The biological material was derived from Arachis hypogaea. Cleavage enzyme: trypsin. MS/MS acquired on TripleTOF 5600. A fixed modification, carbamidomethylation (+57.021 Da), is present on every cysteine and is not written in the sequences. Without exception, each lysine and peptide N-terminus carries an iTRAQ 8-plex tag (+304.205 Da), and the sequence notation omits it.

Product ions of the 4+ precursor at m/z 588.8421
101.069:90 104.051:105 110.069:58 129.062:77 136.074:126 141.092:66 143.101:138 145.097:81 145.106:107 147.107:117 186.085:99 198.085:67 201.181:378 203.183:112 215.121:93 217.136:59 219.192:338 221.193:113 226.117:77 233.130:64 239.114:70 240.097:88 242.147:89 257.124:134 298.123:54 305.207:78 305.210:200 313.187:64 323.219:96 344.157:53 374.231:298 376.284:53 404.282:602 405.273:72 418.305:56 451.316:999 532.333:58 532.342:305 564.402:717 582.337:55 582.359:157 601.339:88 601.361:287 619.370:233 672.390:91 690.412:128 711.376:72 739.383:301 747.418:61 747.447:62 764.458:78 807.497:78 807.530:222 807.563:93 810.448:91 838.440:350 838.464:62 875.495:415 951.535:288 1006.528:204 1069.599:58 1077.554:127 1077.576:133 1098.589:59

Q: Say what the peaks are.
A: 104.05 [imm(M)], 257.12 [QQ internal], 313.19 [ALQ internal], 344.16 [QSAG internal], 376.28 [a1], 404.28 [b1], 451.32 [y1], 532.34 [b2], 564.40 [y2], 601.36 [b3-H2O], 619.37 [b3], 672.39 [b4-H2O], 690.41 [b4], 747.42 [b5], 807.53 [y5], 875.50 [b6], 1006.53 [b7], 1077.58 [b8]

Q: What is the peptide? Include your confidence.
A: VQSAGQMALQQVGSVIK, 99%

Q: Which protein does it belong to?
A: TOG domain-containing protein (Ahy_A06g027591, A0A445CP60), residues 1548 to 1564; the same sequence is also encoded elsewhere (other genes: 1).

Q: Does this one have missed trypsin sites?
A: Count: 0.

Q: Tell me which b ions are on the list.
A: b1, b2, b3, b4, b5, b6, b7 and b8.

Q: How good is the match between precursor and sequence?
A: Expected m/z 588.8437; deviation -2.7 ppm.